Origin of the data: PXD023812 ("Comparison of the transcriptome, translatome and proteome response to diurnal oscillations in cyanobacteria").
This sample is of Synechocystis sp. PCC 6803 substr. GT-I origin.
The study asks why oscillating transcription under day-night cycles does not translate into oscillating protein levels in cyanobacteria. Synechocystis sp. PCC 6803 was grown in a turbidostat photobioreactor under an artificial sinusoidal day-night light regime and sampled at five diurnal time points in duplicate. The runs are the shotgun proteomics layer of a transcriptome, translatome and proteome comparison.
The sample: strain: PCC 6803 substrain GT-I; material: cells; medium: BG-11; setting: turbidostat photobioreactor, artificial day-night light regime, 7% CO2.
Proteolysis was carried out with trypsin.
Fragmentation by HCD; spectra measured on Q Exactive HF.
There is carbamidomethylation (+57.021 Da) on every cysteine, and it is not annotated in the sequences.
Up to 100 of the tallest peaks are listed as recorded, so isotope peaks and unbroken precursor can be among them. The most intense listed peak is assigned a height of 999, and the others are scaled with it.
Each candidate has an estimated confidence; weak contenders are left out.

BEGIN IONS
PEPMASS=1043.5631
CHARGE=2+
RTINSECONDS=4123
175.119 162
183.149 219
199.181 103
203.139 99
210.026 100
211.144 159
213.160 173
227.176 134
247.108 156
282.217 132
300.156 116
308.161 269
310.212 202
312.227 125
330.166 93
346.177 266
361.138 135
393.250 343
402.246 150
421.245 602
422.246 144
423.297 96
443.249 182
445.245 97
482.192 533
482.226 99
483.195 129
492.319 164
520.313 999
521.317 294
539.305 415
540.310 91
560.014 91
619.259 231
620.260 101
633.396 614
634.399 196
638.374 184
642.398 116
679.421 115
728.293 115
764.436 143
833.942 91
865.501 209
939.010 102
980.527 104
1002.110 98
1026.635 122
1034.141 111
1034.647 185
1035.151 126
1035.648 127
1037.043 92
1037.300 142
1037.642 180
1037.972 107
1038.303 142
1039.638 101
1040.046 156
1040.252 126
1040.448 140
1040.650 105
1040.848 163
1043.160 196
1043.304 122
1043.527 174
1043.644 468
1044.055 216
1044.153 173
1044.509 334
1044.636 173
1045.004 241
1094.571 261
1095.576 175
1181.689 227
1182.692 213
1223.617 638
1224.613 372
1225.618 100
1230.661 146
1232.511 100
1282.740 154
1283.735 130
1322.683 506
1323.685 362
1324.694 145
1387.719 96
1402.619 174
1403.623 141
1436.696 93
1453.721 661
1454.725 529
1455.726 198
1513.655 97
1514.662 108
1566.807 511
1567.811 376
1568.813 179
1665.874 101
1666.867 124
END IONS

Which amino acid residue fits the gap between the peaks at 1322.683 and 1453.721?
Difference 131.038, in line with methionine (M) (residue mass 131.040).

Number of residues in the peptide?
Peptide length = 18 residues.

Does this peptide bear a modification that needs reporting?
Yes, this peptide carries cyclisation to pyroglutamate on the N-terminus.

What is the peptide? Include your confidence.
- (-17.03)-QVPIVLMVENDNLVHNIR, probability 99%

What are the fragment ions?
y1 (175.119), internal-PI-CO (183.149), internal-PI (211.144), internal-IV (213.160), b3 (308.161), internal-VPI (310.212), a4 (393.250), y3 (402.246), b4 (421.245), b4 iso1 (422.246), internal-PIVL (423.297), a5 (492.319), b5 (520.313), b5 iso1 (521.317), y4 (539.305), y4 iso1 (540.310), b6 (633.396), b6 iso1 (634.399), y5 (638.374), b7 (764.436), b15-H2O++ (833.942), y7 (865.501), y8 (980.527), y9 (1094.571), y9 iso1 (1095.576), y10 (1223.617), y10 iso1 (1224.613), y10 iso2 (1225.618), y11 (1322.683), y11 iso1 (1323.685), y11 iso2 (1324.694), y12-NH3 (1436.696), y12 (1453.721), y12 iso1 (1454.725), y12 iso2 (1455.726), y13 (1566.807), y13 iso1 (1567.811), y13 iso2 (1568.813), y14 (1665.874), b15-H2O (1666.867)
Probably mixed in: ILTDIQGIEDFLGDM(+15.99)DFK [z=2] - b2 (227.176), b4 (443.249), y6 (728.293), y10 (1232.511), y12 (1402.619)